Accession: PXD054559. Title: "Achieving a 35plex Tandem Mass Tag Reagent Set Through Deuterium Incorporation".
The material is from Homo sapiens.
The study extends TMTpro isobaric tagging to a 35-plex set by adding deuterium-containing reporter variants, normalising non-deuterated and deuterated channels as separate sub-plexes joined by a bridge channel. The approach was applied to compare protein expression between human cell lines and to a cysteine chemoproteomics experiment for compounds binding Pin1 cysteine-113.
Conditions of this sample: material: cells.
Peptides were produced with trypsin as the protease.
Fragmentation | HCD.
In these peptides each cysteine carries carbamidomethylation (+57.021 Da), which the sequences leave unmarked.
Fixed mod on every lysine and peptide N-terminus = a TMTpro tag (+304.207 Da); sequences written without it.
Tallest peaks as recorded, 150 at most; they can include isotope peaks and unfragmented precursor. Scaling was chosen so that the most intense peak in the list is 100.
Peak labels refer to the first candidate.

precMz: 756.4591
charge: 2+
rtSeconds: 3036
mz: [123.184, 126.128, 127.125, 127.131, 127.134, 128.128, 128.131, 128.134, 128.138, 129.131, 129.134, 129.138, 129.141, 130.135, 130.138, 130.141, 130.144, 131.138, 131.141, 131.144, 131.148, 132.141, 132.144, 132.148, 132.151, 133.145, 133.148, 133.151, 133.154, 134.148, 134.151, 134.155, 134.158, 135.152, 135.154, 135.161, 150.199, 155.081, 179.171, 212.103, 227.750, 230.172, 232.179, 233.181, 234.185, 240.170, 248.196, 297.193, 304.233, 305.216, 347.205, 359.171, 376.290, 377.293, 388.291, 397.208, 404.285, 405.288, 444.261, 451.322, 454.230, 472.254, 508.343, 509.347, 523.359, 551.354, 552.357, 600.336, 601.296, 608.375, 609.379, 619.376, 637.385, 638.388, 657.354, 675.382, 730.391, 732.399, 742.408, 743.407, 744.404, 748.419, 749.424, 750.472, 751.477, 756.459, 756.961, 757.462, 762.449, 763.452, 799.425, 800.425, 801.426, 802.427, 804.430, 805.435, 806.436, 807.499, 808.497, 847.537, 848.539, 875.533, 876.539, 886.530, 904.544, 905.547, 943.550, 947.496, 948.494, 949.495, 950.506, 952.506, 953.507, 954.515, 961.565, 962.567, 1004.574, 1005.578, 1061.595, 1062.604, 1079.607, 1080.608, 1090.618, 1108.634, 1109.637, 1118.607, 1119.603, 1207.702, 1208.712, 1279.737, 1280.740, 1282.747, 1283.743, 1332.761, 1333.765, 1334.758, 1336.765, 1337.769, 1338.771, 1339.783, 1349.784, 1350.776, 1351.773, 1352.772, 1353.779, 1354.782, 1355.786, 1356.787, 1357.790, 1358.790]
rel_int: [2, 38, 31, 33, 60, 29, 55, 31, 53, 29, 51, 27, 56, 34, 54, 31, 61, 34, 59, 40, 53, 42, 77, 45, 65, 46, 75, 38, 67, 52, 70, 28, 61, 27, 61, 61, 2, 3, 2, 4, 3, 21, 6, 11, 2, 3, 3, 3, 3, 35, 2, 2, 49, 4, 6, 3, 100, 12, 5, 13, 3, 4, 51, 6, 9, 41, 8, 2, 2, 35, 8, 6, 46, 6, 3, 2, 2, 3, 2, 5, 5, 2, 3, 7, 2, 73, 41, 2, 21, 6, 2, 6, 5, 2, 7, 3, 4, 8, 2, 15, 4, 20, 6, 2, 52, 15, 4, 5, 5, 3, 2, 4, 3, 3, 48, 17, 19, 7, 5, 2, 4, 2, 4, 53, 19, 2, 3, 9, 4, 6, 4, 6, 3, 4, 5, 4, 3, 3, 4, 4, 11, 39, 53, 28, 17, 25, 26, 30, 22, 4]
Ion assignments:
y1 +K 451.322
y2 +G 508.343
y3 +E 637.385
y4 +I 750.472
y6 +PG 904.544
y7 +G 961.565
y8 +F 1108.634
b1 +V 404.285
b2 +F 551.354
b3 +G 608.375
b5 +PG 762.449
b6 +I 875.533
b7 +E 1004.574
b8 +G 1061.595
y3-H2O 619.376
y6-H2O 886.530
y6-NH3++ 444.261
y7-H2O 943.550
y8-H2O 1090.618
a1 376.290
a2 523.359
a6 847.537
prec++ 756.459
int GP 155.081
int GPG 212.103
int FGPG 359.171
int PGIE 397.208
int PGIEG 454.230
cleaved tag 305.216
reporter ion 126.128
reporter ion 127.125
reporter ion 127.131
reporter ion 127.134
reporter ion 128.128
reporter ion 128.131
reporter ion 128.134
reporter ion 128.138
reporter ion 129.131
reporter ion 129.134
reporter ion 129.138
reporter ion 129.141
reporter ion 130.135
reporter ion 130.138
reporter ion 130.141
reporter ion 130.144
reporter ion 131.138
reporter ion 131.141
reporter ion 131.144
reporter ion 131.148
reporter ion 132.141
reporter ion 132.144
reporter ion 132.148
reporter ion 132.151
reporter ion 133.145
reporter ion 133.148
reporter ion 133.151
reporter ion 133.154
reporter ion 134.148
reporter ion 134.151
reporter ion 134.155
reporter ion 134.158
reporter ion 135.152
reporter ion 135.154
reporter ion 135.161
a1 isotope 377.293
b1 isotope 405.288
y2 isotope 509.347
b2 isotope 552.357
b3 isotope 609.379
y3 isotope 638.388
y4 isotope 751.477
prec++ isotope 756.961
prec++ 2nd isotope 757.462
b5 isotope 763.452
a6 isotope 848.539
b6 isotope 876.539
y6 isotope 905.547
y7 isotope 962.567
b7 isotope 1005.578
b8 isotope 1062.604
y8 isotope 1109.637
Leading candidate: VFGPGIEGK 99%
Modifications: only the fixed ones; Explained intensity: 84%; Protein: Filamin-B (FLNB, O75369); Protein positions: 1233-1241; Organism: Homo sapiens; Neutral mass: 1510.904 Da; Residues the ladder does not order: P4-G5